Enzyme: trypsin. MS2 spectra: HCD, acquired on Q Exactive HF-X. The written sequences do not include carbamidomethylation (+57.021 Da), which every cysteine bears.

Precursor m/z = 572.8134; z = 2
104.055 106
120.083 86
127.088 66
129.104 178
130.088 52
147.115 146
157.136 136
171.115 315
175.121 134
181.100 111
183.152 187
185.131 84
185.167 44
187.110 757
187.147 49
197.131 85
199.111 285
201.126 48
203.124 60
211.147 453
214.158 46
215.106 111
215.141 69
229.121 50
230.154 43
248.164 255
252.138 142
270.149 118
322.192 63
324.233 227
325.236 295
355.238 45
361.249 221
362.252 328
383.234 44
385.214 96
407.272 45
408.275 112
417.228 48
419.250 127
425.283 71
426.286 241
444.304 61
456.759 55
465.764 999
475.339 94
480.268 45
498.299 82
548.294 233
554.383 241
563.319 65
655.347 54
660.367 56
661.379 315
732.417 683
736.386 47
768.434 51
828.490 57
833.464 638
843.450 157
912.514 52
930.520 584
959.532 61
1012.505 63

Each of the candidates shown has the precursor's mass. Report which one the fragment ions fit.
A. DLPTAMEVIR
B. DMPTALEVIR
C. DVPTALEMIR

Select C (DVPTALEMIR). b and y ions matched to peaks: 2 for A, 1 for B and 9 for C.

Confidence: secure
Fragment assignments: 465.764 y8 2+, 187.110 a2, 732.417 y6, 833.464 y7, 930.520 y8, 171.115 internal PT-CO, 661.379 y5, 199.111 internal PT, 548.294 y4, 252.138 internal PTA-H2O, 157.136 internal AL-CO, 175.121 y1, 419.250 y3, 270.149 internal PTA, 181.100 internal PT-H2O, 215.106 b2, 104.055 Imm-M, 197.131 internal VP, 185.131 internal AL, 456.759 y8-H2O 2+, 912.514 y8-H2O, 383.234 internal PTAL